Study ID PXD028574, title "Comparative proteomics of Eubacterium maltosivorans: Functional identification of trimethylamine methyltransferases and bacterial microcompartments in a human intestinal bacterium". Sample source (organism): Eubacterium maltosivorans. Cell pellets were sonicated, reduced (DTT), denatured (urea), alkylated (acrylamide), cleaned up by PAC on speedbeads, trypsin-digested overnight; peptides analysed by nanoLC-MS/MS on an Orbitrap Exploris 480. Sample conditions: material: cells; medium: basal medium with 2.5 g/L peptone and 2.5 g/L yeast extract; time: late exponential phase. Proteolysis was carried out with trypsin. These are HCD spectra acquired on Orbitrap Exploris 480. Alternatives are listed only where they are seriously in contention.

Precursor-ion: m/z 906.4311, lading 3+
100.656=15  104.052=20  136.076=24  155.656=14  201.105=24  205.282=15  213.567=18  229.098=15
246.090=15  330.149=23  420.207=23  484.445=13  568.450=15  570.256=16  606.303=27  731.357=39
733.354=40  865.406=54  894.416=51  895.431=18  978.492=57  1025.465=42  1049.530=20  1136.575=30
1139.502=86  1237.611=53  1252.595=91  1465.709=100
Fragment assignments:
* 420.207 = y4
* 606.303 = y6
* 865.406 = y8
* 978.492 = y9
* 1049.530 = y10
* 1136.575 = y11
* 1237.611 = y12
* 1465.709 = y14
* 733.354 = y14^2
* 731.357 = b7
* 894.416 = b8
* 1025.465 = b9
* 1139.502 = b10
* 570.256 = b10^2
* 1252.595 = b11
* 201.105 = int(PM-CO)
* 229.098 = int(PM)
* 246.090 = int(MN)
* 330.149 = int(PMT)
* 104.052 = immonium M
* 136.076 = immonium Y
Top hit: KGEESSIYMNIPMTSAIMQSVSGEK (near certain, 99%)
Chemical formula: C114H189N29O41S3
Calculated mass: 2716.2758 Da
Error: -1.6 ppm
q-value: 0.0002
Protein match: IMP dehydrogenase (CPZ25_008460, A0A4P9C9K0)
Position in protein: 42-66
Protein's organism: Eubacterium maltosivorans